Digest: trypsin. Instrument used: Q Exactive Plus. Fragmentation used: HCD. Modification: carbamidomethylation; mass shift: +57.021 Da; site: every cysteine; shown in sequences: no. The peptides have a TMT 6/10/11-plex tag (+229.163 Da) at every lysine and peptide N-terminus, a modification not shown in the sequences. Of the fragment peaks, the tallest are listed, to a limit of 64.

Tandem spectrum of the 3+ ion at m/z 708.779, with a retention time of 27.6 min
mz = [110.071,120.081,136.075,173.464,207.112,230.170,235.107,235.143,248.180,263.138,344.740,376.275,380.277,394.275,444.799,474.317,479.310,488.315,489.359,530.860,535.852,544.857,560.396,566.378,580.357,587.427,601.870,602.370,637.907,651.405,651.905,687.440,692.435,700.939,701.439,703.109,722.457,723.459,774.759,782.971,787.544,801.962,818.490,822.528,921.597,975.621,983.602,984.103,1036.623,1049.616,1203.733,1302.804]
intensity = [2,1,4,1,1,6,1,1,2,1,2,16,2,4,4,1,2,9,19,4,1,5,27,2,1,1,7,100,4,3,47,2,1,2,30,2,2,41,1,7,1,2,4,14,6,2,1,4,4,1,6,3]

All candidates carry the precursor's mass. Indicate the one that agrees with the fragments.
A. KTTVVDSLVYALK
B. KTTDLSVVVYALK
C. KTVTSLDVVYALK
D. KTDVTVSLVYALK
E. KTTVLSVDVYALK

Answer: C
The b and y ion matches total 13 for A, 15 for B, 22 for C, 12 for D and 15 for E.

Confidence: 99%
Interpreted peaks: 602.370 is b7 2+; 651.905 is b8 2+; 723.459 is y4; 701.439 is b9 2+; 560.396 is y3; 489.359 is y2; 376.275 is y1; 822.528 is y5; 488.315 is b5 2+; 782.971 is b10 2+; 230.170 is whole tag; 1203.733 is b7; 921.597 is y6; 544.857 is b6 2+; 444.799 is b4 2+; 136.075 is immonium Y; 818.490 is b11 2+; 1036.623 is y7; 394.275 is b3 2+; 1302.804 is b8; 975.621 is b5; 344.740 is b2 2+; 703.109 is parent-NH3 3+; 479.310 is b5-H2O 2+; 235.107 is int. YA; 535.852 is b6-H2O 2+; 207.112 is int. YA-CO; 787.544 is b3; 235.143 is int. VY-CO; 587.427 is b1; 263.138 is int. VY; 692.435 is b9-H2O 2+